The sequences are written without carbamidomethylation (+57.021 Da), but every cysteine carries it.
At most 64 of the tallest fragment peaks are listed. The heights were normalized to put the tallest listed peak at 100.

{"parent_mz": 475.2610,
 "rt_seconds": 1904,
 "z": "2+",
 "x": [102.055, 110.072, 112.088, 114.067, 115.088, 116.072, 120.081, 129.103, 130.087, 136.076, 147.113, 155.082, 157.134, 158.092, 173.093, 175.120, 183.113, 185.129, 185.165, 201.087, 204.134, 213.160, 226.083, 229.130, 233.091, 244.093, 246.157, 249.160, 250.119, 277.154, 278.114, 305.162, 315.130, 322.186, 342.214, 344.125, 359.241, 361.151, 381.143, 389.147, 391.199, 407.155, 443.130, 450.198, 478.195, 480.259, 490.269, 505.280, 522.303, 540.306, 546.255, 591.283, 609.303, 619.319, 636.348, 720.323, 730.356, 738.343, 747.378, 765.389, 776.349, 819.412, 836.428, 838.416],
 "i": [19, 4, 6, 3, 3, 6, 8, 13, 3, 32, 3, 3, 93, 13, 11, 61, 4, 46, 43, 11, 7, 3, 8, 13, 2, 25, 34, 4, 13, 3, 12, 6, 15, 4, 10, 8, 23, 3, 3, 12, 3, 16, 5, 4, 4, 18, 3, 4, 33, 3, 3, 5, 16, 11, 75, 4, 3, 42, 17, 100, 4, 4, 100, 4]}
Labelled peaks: 175.120 is y(1) +R, 246.157 is y(2) +A, 359.241 is y(3) +I, 522.303 is y(4) +Y, 636.348 is y(5) +N, 765.389 is y(6) +E, 836.428 is y(7) +A, 185.129 is b(2) +LA, 591.283 is b(5) +ENY, 158.092 is y(1)-NH3, 229.130 is y(2)-NH3, 342.214 is y(3)-NH3, 505.280 is y(4)-NH3, 619.319 is y(5)-NH3, 747.378 is y(6)-H2O, 157.134 is a(2), 173.093 is int AE-CO, 201.087 is int AE, 226.083 is int EN-H2O, 244.093 is int EN, 249.160 is int YI-CO, 250.119 is int NY-CO, 277.154 is int YI, 278.114 is int NY, 315.130 is int AEN, 389.147 is int ENY-H2O, 391.199 is int NYI, 407.155 is int ENY, 478.195 is int AENY, 102.055 is imm E, 112.088 is imm R-NH3, 136.076 is imm Y
Suggested sequence: LAENYIAR 99%
Molecular formula: C42H68N12O13
Monoisotopic mass: 948.5029 Da
Error: +4.8 ppm
Share of listed intensity explained: 78%
Cleavages seen: 7 of 7
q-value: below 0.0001
Source protein: Paraslipin (FUT82_15255, A0A0B7H044)
Position in protein: 262-269

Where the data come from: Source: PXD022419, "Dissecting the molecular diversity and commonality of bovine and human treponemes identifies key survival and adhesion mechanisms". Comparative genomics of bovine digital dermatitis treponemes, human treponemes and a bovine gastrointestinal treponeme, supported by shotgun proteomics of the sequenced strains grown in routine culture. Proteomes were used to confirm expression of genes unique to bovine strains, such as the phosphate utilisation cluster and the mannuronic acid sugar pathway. Experimental condition: material: cell pellet. For digestion, trypsin was used. The mass spectrometer used for acquisition was Q Exactive.